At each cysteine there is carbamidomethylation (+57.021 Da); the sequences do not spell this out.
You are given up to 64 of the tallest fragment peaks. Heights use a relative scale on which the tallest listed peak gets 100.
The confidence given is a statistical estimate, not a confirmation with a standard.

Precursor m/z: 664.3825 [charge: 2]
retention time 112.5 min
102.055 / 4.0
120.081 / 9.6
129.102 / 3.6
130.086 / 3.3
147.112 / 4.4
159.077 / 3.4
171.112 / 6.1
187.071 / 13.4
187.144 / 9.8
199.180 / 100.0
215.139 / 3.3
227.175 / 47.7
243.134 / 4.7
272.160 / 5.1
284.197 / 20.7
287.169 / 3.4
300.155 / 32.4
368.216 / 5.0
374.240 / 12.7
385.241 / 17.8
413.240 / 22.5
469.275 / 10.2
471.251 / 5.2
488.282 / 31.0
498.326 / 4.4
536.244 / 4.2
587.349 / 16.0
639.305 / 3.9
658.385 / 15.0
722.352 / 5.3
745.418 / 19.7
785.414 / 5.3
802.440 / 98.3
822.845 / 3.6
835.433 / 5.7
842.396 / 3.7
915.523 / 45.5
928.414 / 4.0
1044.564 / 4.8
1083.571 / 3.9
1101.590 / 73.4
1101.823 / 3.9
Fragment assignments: 147.112 y1 | 374.240 y3 | 488.282 y4 | 587.349 y5 | 658.385 y6 | 745.418 y7 | 802.440 y8 | 915.523 y9 | 1044.564 y10 | 1101.590 y11 | 227.175 b2 | 284.197 b3 | 413.240 b4 | 129.102 y1-H2O | 130.086 y1-NH3 | 471.251 y4-NH3 | 785.414 y8-NH3 | 1083.571 y11-H2O | 199.180 a2 | 385.241 a4 | 159.077 internal SA | 171.112 internal LG | 187.071 internal GE | 215.139 internal EL-CO | 243.134 internal EL | 300.155 internal LGE | 102.055 Imm-E
Best candidate: LLGELGSAVNNLK
Confidence: 99%
Not ruled out: nothing close
Chemical formula: C58H102N16O19 | Explained intensity: 88% | Cleavages seen: 10 of 12 | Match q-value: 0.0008 | Precursor neutral mass: 1326.750 Da | Cleavage: one end was not made by the enzyme | Order not shown by the fragments: N11-L12

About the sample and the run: The protease used was trypsin. Run on Q Exactive Plus.